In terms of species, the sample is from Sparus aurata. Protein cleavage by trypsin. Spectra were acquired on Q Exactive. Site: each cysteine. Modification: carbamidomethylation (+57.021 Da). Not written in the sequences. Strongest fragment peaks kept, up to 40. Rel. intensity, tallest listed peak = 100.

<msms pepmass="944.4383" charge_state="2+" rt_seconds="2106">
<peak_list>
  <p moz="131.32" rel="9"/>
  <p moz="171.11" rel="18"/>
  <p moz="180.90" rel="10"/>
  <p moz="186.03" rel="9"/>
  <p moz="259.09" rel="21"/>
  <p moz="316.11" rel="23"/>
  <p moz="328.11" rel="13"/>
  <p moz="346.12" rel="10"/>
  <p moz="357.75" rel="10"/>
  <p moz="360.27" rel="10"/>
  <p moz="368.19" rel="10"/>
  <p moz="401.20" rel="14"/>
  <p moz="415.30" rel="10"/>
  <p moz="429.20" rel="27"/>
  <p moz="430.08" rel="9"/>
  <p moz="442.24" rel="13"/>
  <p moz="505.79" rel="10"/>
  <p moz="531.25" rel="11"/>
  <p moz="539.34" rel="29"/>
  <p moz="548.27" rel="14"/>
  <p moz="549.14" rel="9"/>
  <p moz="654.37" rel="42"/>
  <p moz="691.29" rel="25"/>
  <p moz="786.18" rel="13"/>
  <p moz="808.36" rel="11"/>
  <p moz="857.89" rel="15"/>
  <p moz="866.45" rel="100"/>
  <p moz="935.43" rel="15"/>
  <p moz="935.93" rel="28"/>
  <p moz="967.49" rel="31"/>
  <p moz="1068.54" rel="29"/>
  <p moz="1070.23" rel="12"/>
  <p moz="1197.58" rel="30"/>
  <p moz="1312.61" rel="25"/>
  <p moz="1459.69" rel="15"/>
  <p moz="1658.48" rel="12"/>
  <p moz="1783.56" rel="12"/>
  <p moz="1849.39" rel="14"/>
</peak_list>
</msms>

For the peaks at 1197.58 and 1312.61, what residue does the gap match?
The gap amounts to 115.03; the matching residue is aspartate (D) at residue mass 115.03.

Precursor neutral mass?
The neutral mass is 1886.862 Da, from (m/z − 1.00728) × 2.

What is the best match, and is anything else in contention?
- LGEEFDETTPDDRHVK 99%

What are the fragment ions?
b2 171.11, internal-EE 259.09, internal-GEE 316.11, internal-PDD 328.11, internal-DET 346.12, a4 401.20, b4 429.20, y4 539.34, y5 654.37, b6 691.29, y7 866.45, precursor-H2O++ 935.43, precursor-H2O++ iso1 935.93, y8 967.49, y9 1068.54, y10 1197.58, y11 1312.61, y12 1459.69